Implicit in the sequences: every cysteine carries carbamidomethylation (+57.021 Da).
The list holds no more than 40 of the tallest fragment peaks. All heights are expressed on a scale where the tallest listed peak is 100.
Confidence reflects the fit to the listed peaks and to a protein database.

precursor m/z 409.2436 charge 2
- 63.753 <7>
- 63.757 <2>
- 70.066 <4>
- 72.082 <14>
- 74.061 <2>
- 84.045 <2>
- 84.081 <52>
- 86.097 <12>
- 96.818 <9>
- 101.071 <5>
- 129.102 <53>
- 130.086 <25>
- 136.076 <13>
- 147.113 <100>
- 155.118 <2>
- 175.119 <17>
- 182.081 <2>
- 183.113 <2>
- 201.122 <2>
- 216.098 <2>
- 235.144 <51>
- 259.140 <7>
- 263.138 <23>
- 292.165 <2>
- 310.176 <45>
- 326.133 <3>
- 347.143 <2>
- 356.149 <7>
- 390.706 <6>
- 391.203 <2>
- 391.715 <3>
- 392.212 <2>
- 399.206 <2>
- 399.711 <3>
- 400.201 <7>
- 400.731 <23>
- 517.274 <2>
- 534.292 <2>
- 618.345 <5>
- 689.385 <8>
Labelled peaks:
ion	m/z
y1	147.113
y5	618.345
y6	689.385
y1-H2O	129.102
y1-NH3	130.086
b2-NH3	183.113
precursor-NH3 2+	400.731
imm. T	74.061
imm. E-H2O	84.045
imm. K-NH3	84.081
imm. L/I	86.097
imm. Q	101.071
First choice: KATEQLK
Certainty: 95%
Formula: C35H64N10O12
Calculated monoisotopic mass: 816.4705 Da
Share of listed intensity explained: 55%
Backbone bonds with an ion: 3 of 6
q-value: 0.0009
Precursor neutral mass: 816.473 Da

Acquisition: Recorded for this sample: organism: Synechococcus; treatment: uninfected. Protease for the digest: trypsin. Mass spectrometer Q Exactive, fragmentation HCD.